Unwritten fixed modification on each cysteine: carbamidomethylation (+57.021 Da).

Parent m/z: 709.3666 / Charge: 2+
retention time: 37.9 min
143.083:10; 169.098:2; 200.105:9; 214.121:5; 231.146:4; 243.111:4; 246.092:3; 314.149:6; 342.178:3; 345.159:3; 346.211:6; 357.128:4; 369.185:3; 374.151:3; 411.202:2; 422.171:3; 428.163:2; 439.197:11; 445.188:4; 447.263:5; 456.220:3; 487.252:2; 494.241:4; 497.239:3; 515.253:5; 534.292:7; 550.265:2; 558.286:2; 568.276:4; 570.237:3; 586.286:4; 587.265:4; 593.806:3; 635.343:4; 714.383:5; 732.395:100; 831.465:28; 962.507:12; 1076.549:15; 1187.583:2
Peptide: AAAQNMVPTSTGAAK (high, 99%)
Molecular formula: C58H100N18O21S
Error: +10.9 ppm
Cleavages seen: 10 of 14
Residues whose order the peaks leave open: G12-K15
Peak labels:
143.083: b(2)
200.105: int AQ
214.121: b(3)
243.111: int QN
246.092: int NM
314.149: int AQN
342.178: b(4)
345.159: int NMV
346.211: y(4)
374.151: int QNM
439.197: b(5)-NH3
445.188: int AQNM
447.263: y(5)
456.220: b(5)
515.253: int PTSTGA
534.292: y(6)
570.237: b(6)-NH3
587.265: b(6)
593.806: y(12)-H2O 2+
635.343: y(7)
714.383: y(8)-H2O
732.395: y(8)
831.465: y(9)
962.507: y(10)
1076.549: y(11)
1187.583: y(12)-NH3

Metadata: The protein sample was treated with trypsin for digestion. Spectra were acquired by HCD fragmentation; the instrument was Orbitrap Fusion Lumos.